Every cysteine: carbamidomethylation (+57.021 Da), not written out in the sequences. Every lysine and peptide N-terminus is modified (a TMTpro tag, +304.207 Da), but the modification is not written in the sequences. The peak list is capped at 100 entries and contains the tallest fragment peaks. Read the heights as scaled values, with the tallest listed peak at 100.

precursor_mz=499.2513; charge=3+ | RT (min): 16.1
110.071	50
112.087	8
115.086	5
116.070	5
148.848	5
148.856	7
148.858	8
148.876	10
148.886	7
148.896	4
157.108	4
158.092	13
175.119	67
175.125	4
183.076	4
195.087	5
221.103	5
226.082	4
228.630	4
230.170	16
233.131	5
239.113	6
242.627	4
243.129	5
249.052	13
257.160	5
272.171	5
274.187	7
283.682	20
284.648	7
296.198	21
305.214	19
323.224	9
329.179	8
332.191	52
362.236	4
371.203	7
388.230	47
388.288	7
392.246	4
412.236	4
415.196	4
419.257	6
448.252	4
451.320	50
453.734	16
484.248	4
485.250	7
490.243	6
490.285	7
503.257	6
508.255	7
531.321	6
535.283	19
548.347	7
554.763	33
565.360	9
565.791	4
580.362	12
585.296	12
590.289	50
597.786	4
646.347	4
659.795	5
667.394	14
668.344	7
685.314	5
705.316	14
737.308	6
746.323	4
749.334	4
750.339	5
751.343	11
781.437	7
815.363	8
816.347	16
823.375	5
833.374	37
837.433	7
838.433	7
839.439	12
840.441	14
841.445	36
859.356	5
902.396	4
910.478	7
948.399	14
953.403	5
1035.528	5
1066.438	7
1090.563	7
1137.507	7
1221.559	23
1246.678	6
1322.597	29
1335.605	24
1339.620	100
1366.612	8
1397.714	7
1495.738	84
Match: SRN[Deamidated]QDSDNVR, probability 99%
Modifications: deamidation on N3
Calculated mass: 1494.7347 Da
Explained intensity: 40%
Cleavages seen: 9 of 9
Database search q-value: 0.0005
Residues the ladder does not order: none
Matched peaks: Imm-R-NH3 (112.087), y1-H2O (157.108), y1-NH3 (158.092), y1 (175.119), y4-H2O 2+ (243.129), y2-NH3 (257.160), y2 (274.187), whole tag (305.214), b3 2+ (332.191), y3-NH3 (371.203), y3 (388.230), b1 (392.246), b5 2+ (453.734), y4-H2O (485.250), y4 (503.257), b2-NH3 (531.321), b2 (548.347), b7 2+ (554.763), y5 (590.289), b3-NH3 (646.347), y6 (705.316), y7-H2O (815.363), y7-NH3 (816.347), y7 (833.374), y8 (948.399), prec (1495.738)

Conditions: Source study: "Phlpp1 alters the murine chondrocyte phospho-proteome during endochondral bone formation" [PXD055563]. Taxonomy: Mus musculus. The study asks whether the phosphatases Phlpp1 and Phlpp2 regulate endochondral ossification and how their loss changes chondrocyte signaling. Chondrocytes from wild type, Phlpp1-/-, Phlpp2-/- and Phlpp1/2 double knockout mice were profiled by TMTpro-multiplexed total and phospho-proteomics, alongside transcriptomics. The sample: material: chondrocytes; extract: total protein (unenriched); fraction: 07. Digestion enzyme: trypsin. Run on Orbitrap Fusion Lumos.